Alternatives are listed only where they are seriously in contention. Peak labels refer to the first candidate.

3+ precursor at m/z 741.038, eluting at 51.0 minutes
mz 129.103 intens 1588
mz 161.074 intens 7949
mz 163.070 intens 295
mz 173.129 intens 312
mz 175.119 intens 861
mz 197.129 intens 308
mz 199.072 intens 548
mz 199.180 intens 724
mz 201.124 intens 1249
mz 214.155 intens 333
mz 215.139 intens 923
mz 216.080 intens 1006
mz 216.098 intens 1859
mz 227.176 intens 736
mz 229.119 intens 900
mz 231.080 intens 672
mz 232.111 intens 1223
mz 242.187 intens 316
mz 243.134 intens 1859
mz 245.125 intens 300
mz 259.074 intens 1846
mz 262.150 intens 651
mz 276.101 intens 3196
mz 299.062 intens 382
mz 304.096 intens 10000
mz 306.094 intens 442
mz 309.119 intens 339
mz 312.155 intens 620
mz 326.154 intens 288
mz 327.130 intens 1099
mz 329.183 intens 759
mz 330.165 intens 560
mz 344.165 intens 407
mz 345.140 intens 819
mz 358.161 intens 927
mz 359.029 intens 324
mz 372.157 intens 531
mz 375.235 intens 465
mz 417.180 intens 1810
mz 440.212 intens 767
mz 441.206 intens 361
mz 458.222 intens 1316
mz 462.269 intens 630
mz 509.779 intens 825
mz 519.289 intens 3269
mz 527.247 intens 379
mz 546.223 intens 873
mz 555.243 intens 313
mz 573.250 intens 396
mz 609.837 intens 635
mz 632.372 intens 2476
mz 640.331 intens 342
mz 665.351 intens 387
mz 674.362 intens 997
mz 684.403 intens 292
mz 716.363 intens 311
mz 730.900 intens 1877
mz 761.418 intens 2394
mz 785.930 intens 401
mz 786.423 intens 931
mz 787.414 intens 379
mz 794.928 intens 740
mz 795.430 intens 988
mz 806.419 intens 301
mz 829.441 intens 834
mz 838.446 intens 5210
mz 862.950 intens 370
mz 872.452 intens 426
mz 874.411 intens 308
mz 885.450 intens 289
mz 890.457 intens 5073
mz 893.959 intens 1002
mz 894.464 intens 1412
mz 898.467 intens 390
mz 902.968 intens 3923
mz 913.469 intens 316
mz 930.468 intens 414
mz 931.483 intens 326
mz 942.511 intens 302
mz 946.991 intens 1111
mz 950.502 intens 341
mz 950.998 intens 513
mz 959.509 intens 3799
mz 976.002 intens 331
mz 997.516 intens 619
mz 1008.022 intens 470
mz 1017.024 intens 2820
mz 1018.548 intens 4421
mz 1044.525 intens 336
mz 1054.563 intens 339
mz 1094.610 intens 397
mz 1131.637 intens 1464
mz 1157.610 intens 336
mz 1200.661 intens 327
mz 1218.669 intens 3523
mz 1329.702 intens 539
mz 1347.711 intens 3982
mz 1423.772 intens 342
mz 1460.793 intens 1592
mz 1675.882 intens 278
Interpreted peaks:
y1+ 175.12
y2+ 262.15
y3+ 375.24
y4+ 462.27
y5+ 519.29
y6+ 632.37
y7+ 761.42
y8+ 890.46
y9+ 1018.55
y9++ 509.78
y10+ 1131.64
y11+ 1218.67
y11++ 609.84
y12+ 1347.71
y12++ 674.36
y13+ 1460.79
y13++ 730.90
y14++ 794.93
y15+ 1675.88
y15++ 838.45
y16++ 902.97
y17++ 959.51
y18++ 1017.02
b2+ 304.10
b3+ 417.18
b4+ 546.22
y2-NH3+ 245.13
y8-H2O+ 872.45
y11-H2O+ 1200.66
y12-H2O+ 1329.70
y12-H2O++ 665.35
y14-H2O++ 785.93
y14-NH3++ 786.42
y15-H2O++ 829.44
y16-H2O++ 893.96
y17-H2O++ 950.50
y17-NH3++ 951.00
y18-H2O++ 1008.02
a1+ 161.07
a2+ 276.10
internal SL-CO 173.13
internal SL 201.12
internal LE-CO 215.14
internal SQ 216.10
internal DL 229.12
internal LK 242.19
internal LE 243.13
internal LES-H2O 312.16
internal ESQ-H2O 327.13
internal SQI 329.18
internal LES 330.17
internal ESQ 345.14
internal DLE 358.16
internal LESQ 458.22
y14++ isotope 795.43
y16-H2O++ isotope 894.46
Best hit: (+57.02)-MDLESQIESLKEELGSLSR - likely; or M(+57.02)DLESQIESLKEELGSLSR - long shot
The doubt is over which residue is modified.
From protein: Phakinin (BFSP2, Q13515); Observed mass: 2220.092 Da

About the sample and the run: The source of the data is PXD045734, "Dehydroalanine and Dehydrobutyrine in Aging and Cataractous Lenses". Taxon: Homo sapiens. Sample conditions: material: lens fiber cells; extract: urea-insoluble fraction. Enzymatic digestion was performed using trypsin. Data were collected with HCD fragmentation on Q Exactive.